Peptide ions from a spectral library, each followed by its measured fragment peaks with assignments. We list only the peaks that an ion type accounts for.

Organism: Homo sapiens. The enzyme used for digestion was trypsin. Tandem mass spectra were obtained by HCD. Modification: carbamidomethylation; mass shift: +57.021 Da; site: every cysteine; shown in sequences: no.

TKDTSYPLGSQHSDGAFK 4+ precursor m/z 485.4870
136.076 = 100 [imm Y]
147.113 = 30 [y1]
276.171 = 16 [y2-H2O]
294.181 = 14 [y2]
415.206 = 34 [y12^3]
422.240 = 16 [y4]
508.233 = 21 [y10-H2O^2]
515.245 = 17 [b5-H2O]
517.239 = 72 [y10^2]
533.256 = 29 [b5]
573.781 = 60 [y11^2]
622.307 = 57 [y12^2]
624.300 = 23 [y6]
696.319 = 26 [b6]
761.359 = 25 [y7]
1033.476 = 20 [y10]
Confidence in the match: very high, 99%

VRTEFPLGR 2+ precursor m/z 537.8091
112.088 = 10 [imm R-NH3]
158.093 = 30 [y1-NH3]
175.120 = 72 [y1]
183.150 = 10 [int(PL-CO)]
211.143 = 8 [int(PL)]
215.115 = 20 [y2-NH3]
232.142 = 11 [y2]
239.152 = 94 [b2-NH3]
256.178 = 30 [b2]
425.255 = 21 [y4-NH3]
442.283 = 55 [y4]
458.276 = 13 [a4]
479.763 = 11 [y8-NH3^2]
486.270 = 64 [b4]
528.805 = 23 [precursor-H2O^2]
529.306 = 23 [precursor-H2O^2 isotope]
589.350 = 100 [y5]
605.346 = 14 [a5]
633.339 = 80 [b5]
718.393 = 27 [y6]
801.430 = 9 [y7-H2O]
815.483 = 29 [a7]
819.441 = 97 [y7]
843.478 = 29 [b7]
872.502 = 12 [a8]
900.500 = 31 [b8]
958.515 = 12 [y8-NH3]
Confidence in the match: very high, 99%